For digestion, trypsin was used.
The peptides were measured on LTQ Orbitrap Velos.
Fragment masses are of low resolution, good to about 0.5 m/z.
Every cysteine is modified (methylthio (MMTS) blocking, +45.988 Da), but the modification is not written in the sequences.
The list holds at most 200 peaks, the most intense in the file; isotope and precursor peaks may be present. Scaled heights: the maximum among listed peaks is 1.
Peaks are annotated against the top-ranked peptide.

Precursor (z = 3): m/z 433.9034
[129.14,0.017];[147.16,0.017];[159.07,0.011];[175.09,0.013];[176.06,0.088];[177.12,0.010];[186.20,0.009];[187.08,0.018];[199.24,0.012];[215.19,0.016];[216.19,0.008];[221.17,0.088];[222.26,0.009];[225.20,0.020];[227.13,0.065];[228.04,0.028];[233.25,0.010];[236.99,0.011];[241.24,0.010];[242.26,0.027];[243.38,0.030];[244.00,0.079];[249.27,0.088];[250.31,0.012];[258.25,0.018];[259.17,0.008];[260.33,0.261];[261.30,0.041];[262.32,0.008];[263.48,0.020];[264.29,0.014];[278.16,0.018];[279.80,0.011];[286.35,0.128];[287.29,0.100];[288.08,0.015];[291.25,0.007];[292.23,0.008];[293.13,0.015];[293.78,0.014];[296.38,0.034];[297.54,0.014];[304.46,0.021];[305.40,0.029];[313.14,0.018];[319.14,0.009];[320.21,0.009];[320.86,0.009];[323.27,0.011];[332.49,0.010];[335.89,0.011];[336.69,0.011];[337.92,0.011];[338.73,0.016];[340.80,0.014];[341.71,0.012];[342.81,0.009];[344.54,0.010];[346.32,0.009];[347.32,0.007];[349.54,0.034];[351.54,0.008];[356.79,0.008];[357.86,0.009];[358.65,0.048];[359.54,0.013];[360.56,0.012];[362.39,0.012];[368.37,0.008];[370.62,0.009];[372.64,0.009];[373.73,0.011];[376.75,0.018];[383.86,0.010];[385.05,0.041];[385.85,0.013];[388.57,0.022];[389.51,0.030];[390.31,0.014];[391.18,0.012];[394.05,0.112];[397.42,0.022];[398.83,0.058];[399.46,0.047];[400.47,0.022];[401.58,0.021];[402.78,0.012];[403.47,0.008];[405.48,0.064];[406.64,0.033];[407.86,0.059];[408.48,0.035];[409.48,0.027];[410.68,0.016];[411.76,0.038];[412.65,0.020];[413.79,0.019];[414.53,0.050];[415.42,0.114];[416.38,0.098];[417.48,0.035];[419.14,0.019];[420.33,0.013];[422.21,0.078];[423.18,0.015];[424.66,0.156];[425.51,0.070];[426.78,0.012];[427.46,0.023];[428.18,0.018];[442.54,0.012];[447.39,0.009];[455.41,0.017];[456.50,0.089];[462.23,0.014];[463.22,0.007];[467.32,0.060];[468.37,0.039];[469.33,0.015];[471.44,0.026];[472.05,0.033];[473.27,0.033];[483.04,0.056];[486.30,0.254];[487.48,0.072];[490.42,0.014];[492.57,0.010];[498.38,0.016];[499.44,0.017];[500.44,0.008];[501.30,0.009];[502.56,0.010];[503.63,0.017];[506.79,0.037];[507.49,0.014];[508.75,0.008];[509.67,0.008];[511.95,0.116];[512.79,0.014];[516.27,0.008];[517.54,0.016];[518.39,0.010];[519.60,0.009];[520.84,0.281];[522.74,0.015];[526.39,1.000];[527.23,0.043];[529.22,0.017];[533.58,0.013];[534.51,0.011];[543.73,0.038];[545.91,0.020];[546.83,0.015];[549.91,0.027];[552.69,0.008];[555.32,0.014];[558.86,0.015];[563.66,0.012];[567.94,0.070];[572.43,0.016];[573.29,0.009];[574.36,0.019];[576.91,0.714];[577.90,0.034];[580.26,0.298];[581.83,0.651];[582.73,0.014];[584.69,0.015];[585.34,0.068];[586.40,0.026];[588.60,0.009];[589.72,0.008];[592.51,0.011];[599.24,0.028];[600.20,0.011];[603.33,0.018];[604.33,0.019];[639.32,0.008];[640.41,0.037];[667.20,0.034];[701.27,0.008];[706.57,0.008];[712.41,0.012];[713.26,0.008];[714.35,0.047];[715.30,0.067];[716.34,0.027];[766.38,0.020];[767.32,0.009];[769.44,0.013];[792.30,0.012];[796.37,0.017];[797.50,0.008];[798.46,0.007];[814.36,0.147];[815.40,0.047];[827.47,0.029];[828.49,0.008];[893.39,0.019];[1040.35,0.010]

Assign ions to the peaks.
221.17 → a_2+
249.27 → b_2+
260.33 → y_2+
407.86 → b_7++
456.50 → b_8++
473.27 → b_4+
486.30 → y_4+
487.48 → y_4+ iso1
511.95 → b_9-H2O++
520.84 → b_9++
526.39 → y_9++
576.91 → y_10++
585.34 → y_5+
714.35 → y_6+
715.30 → b_6+
716.34 → b_6+ iso1
814.36 → b_7+
815.40 → b_7+ iso1
827.47 → y_7+
828.49 → y_7+ iso1

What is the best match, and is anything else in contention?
{"FTSHLEVPEIK": "99%"}

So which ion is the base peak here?
For m/z 526.39, the assignment is y_9++: the last 9 residues (SHLEVPEIK), charge 2+.

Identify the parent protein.
Serpin domain-containing protein (BEMITA_LOCUS14347, A0A9P0APG2), residues 107 to 117 (shared; other genes: 1).